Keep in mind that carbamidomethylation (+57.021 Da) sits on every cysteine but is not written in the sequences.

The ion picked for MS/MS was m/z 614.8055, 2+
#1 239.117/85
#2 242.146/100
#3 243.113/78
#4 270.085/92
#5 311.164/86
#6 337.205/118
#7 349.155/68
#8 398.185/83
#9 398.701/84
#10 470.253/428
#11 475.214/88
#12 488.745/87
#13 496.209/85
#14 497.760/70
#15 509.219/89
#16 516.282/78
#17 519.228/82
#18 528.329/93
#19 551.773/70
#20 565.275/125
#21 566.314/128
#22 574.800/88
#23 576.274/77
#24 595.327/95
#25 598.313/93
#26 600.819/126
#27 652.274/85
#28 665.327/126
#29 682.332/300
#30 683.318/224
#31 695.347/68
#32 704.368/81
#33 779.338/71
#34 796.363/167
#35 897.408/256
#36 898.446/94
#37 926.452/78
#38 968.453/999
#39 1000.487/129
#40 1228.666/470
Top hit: FIATNPDTHGR 0.99
Mods: none; Chemical formula: C53H81N17O17; Share of listed intensity explained: 39%; Bonds covered: 5 of 10; Organism: Escherichia coli; Residues the ladder does not order: F1-I2, P6-D7, T8-R11
Labelled peaks: 470.253 is y4 | 519.228 is b10-NH3 2+ | 682.332 is y6 | 779.338 is y7-NH3 | 796.363 is y7 | 897.408 is y8 | 968.453 is y9

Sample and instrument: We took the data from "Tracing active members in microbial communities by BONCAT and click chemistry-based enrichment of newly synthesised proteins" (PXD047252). The study's record names Saccharomyces cerevisiae and Escherichia coli str. K-12 substr. W3110. Experimental condition: extract: newly synthesised protein eluate (amino acid-blocked streptavidin beads). Protease: trypsin. Instrument | Bruker Daltonics timsTOF series.